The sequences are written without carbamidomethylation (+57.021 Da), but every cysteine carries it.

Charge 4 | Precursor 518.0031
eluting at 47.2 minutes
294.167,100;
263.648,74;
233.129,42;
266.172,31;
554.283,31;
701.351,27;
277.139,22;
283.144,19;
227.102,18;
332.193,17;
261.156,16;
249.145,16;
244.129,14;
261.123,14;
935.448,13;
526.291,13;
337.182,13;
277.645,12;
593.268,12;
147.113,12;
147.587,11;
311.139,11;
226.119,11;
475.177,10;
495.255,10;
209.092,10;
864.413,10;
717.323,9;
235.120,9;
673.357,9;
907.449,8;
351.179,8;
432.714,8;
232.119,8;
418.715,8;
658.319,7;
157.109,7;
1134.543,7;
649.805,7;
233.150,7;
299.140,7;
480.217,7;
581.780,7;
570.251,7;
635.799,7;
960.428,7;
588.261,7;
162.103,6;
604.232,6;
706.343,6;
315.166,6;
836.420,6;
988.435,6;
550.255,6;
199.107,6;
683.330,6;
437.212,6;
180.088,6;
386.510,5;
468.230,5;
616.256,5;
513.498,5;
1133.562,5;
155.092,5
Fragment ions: 147.113 [y1], 261.156 [y2], 332.193 [y3], 495.255 [y4], 658.319 [y5], 1134.543 [y9], 294.167 [b2], 147.587 [b2^2], 554.283 [b4], 277.645 [b4^2], 701.351 [b5], 351.179 [b5^2], 864.413 [b6], 432.714 [b6^2], 935.448 [b7], 468.230 [b7^2], 706.343 [b11^2], 244.129 [y2-NH3], 315.166 [y3-NH3], 277.139 [b2-NH3], 266.172 [a2], 526.291 [a4], 673.357 [a5], 836.420 [a6], 513.498 [p-H2O^4], 233.129 [PY-CO internal], 235.120 [HP internal], 261.123 [PY internal], 283.144 [YF-CO internal], 311.139 [YF internal]
Rank 1: RHPYFYAPELLYYANK + an aluminium ion in place of three protons (+23.958 Da) (site open) - strong, 90%
Protein: Albumin (ALB, P02769); Position in protein: 168-183; Taxon: Bos taurus; Neutral mass: 2067.983 Da

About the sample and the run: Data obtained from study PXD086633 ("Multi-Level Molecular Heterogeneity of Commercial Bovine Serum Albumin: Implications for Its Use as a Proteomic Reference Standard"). Species of origin: Bos taurus. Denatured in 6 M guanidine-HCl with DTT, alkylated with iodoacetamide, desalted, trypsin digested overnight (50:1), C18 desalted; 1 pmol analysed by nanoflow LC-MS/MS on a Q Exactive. Conditions of this sample: material: commercial serum albumin preparation; commercial source: Merck-Sigma; extract: reduced, carbamidomethylated, trypsin digest. Digestion of the proteins employed trypsin. Which instrument and fragmentation? Q Exactive and HCD.